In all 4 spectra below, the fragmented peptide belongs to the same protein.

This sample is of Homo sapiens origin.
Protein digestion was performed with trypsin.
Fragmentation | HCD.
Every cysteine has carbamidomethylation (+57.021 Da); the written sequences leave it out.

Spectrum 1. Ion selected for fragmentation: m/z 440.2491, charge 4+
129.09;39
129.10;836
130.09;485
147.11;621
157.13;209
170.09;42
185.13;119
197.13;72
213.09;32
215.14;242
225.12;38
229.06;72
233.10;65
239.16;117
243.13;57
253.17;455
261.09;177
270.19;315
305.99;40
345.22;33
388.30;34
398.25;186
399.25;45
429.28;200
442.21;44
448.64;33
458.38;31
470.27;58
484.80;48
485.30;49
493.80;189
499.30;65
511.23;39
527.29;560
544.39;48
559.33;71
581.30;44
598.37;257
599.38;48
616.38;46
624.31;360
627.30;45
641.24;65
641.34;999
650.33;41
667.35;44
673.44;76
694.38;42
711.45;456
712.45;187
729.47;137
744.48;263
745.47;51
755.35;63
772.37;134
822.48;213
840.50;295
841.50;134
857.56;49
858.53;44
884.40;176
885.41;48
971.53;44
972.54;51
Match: LRQENMELAERLKK (confidence 99%)
Fragment assignments:
y1-18 129.10
y1-17 130.09
y1 147.11
internal LA-28 157.13
internal LA 185.13
internal EL-28 215.14
internal EL-18 225.12
internal ME-28 233.10
internal EL 243.13
b2-17 253.17
internal ME 261.09
b2 270.19
y3 388.30
b3 398.25
y7^2 429.28
b7-18^2 442.21
internal LAER 470.27
y8-18^2 484.80
y8-17^2 485.30
y8^2 493.80
a4 499.30
b4 527.29
y4 544.39
y9^2 559.33
b5-17 624.31
b5 641.34
y5 673.44
y6 744.48
b6-17 755.35
b6 772.37
y7 857.56
b7-17 884.40

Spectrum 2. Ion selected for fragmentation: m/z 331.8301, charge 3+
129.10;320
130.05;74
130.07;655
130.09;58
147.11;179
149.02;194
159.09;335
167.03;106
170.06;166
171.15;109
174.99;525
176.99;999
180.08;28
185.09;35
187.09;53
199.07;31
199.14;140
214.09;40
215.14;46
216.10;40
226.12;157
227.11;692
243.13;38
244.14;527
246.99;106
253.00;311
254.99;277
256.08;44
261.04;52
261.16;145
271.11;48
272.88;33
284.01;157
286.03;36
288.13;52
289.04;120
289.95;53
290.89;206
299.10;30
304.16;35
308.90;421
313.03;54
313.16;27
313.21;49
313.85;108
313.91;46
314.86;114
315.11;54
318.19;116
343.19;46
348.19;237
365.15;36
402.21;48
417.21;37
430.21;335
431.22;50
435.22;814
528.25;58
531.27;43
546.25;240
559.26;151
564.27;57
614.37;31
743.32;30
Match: SRWESSNK (confidence 99%)
Fragment assignments:
y1-18 129.10
y1-17 130.09
y1 147.11
W immonium 159.09
b2-17 227.11
b2 244.14
y2 261.16
y3 348.19
y4-18 417.21
b3 430.21
y4 435.22
a4 531.27
y5-18 546.25
b4 559.26
y5 564.27

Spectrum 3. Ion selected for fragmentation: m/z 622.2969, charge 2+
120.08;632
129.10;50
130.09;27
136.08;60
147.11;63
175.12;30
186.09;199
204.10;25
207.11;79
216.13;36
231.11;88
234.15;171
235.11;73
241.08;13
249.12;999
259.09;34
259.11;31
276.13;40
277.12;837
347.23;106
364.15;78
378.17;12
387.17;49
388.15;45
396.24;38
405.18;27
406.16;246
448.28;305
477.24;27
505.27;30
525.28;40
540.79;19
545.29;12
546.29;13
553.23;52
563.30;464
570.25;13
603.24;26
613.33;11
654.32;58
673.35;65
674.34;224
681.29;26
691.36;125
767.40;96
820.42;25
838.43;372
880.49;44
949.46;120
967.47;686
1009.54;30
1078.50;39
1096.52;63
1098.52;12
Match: FEEFQN[Deamidated]TLSK (confidence 99%)
Fragment assignments:
F immonium 120.08
y1-18 129.10
y1-17 130.09
y1 147.11
y2-18 216.13
y2 234.15
internal EE-18 241.08
a2 249.12
internal EE 259.09
b2-18 259.11
internal FQ 276.13
b2 277.12
y3 347.23
a3 378.17
internal EFQ-18 387.17
b3-18 388.15
internal EFQ 405.18
b3 406.16
y4 448.28
y5-18 545.29
b4 553.23
y5 563.30
y6-18 673.35
y6-17 674.34
b5 681.29
y6 691.36
y7-18 820.42
y7 838.43
y8-18 949.46
y8 967.47
y9-18 1078.50
y9 1096.52

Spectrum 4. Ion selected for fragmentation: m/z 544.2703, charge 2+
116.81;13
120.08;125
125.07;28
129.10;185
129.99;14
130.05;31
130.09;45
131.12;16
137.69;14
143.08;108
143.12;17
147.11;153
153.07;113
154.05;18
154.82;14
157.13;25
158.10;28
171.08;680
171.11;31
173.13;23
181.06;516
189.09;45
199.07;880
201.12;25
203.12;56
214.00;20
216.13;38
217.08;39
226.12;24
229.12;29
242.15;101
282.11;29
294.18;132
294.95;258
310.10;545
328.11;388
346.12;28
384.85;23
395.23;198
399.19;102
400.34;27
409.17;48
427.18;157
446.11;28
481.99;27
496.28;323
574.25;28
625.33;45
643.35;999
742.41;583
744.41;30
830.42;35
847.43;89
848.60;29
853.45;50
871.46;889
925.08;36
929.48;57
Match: [Acetyl]-SSEVFTTFK (confidence 99%)
Fragment assignments:
F immonium 120.08
y1-18 129.10
b1 130.05
y1-17 130.09
y1 147.11
a2 189.09
b2-18 199.07
internal EV-28 201.12
b2 217.08
internal EV 229.12
y2 294.18
b3-18 328.11
b3 346.12
y3 395.23
b4-18 427.18
y4 496.28
b5-18 574.25
y5-18 625.33
y5 643.35
y6 742.41
y7-18 853.45
y7 871.46

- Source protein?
  Alpha-taxilin (TXLNA, P40222).

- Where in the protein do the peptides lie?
  LRQENMELAERLKK (298-311), FEEFQNTLSK (394-403), SSEVFTTFK (404-412), SRWESSNK (434-441).

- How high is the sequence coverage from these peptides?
  The coverage comes to 41 of 546 residues, or 8%.